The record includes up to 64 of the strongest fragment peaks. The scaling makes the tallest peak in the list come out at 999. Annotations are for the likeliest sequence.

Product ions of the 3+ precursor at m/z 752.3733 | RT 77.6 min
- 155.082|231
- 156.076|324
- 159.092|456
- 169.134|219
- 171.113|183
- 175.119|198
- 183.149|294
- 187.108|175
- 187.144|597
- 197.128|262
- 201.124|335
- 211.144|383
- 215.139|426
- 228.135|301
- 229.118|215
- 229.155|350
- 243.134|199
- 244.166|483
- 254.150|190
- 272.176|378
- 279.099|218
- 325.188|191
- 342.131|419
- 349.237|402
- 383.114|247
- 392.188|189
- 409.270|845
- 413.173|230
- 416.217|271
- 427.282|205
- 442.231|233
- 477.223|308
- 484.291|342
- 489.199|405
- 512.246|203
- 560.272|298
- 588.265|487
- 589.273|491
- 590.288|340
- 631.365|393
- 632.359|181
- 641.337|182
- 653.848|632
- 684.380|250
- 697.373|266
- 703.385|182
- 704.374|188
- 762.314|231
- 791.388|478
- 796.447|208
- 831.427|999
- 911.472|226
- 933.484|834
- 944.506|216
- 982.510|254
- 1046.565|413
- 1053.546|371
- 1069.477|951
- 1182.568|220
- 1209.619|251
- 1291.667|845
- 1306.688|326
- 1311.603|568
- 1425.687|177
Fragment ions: 244.166 y2, 342.131 int PED, 416.217 y7²⁺, 484.291 b4, 489.199 int PEDF, 588.265 int PEDFV, 631.365 b5, 791.388 b6, 831.427 y7, 944.506 y8, 1069.477 b8, 1182.568 b9, 1311.603 b10
Assignment: RDVLFC(cam)YDLELPEDFVPK (high)
Calculated mass: 2254.0980 Da
Bond coverage: 8 of 17
Residues the ladder does not order: R1-L4, Y7-D8, P12-V16, P17-K18
Probably mixed in: LNPLVSSLSLYDIANTPGVAADVGHINTR (4+, m/z 752.65): 175.119 y1, 228.135 b2, 325.188 b3, 697.373 y6, 796.447 y7, 911.472 y8, 982.510 y9, 1053.546 y10, 1306.688 y13

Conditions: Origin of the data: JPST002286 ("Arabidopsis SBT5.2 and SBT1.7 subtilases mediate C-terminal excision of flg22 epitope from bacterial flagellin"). Sample details: organism: Arabidopsis thaliana; strain: Columbia; material: leaf apoplastic fluid; genotype: wild type; extract: Lys-C/trypsin digest. The digesting enzyme was trypsin. Instrument and fragmentation method: Q Exactive, HCD.